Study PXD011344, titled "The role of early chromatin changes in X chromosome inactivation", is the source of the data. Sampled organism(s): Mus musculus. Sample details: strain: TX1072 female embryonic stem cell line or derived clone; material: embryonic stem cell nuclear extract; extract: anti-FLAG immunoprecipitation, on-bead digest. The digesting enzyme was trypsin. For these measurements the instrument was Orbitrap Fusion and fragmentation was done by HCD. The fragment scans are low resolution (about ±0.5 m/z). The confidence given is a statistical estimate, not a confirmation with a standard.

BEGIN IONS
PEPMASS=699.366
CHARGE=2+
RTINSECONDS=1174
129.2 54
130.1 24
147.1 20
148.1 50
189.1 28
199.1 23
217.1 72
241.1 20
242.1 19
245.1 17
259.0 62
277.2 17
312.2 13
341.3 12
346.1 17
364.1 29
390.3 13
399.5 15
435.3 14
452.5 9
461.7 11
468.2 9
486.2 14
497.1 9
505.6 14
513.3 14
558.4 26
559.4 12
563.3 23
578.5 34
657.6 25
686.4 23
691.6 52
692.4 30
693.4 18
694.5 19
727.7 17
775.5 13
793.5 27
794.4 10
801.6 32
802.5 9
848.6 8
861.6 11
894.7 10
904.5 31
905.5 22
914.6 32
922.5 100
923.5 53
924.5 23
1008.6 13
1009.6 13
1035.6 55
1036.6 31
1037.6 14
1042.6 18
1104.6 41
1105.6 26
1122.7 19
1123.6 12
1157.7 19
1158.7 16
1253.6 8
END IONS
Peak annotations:
148.1: y1
199.1: b2
435.3: b4
563.3: b5
793.5: b7
922.5: b8
1035.6: b9
1122.7: b10
775.5: b7-H2O
904.5: b8-H2O
1104.6: b10-H2O
794.4: b7 isotope
923.5: b8 isotope
1036.6: b9 isotope
1105.6: b10-H2O isotope
1123.6: b10 isotope
Candidate: VVVHQETEISKE
Posterior probability: 0.99
Modifications: none
Elemental formula: C60H100N16O22
Monoisotopic mass: 1396.7198 Da
Species: Mus musculus
Order not fixed by the main ion series: V3-H4, E6-T7